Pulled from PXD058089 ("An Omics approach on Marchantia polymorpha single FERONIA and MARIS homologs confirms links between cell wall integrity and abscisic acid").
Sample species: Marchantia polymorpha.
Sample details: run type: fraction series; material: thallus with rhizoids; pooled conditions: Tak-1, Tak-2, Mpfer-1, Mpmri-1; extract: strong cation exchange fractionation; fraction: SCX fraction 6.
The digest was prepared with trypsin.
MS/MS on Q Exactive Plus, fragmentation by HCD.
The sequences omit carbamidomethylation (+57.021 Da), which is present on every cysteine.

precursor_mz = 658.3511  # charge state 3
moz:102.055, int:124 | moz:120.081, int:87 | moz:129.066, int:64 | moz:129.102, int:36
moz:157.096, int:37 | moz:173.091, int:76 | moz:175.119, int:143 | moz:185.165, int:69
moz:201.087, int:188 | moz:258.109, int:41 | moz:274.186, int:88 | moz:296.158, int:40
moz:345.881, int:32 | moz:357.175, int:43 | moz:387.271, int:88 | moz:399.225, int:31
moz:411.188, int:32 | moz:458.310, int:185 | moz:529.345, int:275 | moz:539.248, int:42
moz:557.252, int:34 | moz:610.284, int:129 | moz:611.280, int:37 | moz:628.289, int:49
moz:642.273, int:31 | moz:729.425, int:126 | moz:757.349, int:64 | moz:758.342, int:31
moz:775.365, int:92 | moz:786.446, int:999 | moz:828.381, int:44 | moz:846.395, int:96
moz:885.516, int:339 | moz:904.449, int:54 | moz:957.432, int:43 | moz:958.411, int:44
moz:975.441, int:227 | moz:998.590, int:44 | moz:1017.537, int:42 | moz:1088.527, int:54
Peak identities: y1 at 175.119; y2 at 274.186; y3 at 387.271; y4 at 458.310; y5 at 529.345; y7 at 729.425; y8 at 786.446; y9 at 885.516; y10 at 998.590; b2 at 201.087; b5 at 557.252; b6 at 628.289; b7 at 775.365; b8 at 846.395; b9 at 975.441; b10 at 1088.527; b3-H2O at 296.158; b4-H2O at 411.188; b5-H2O at 539.248; b6-H2O at 610.284; b7-H2O at 757.349; b7-NH3 at 758.342; b8-H2O at 828.381; b9-H2O at 957.432; b9-NH3 at 958.411; a1 at 102.055; a2 at 173.091; int. GA at 129.066; int. VG-CO at 129.102; int. VG at 157.096; int. GAE at 258.109; int. LDQ at 357.175; int. EIVG at 399.225; imm F at 120.081
First choice: EALDQAFAEIVGAEAAIVR - 0.99
Mods: none; Chemical formula: C87H141N23O29; Mass error: +2.5 ppm; Share of listed intensity explained: 94%; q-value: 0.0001; Neutral mass: 1972.031 Da; Stretches of unproven order: E1-A2, L3-Q5, A13-E14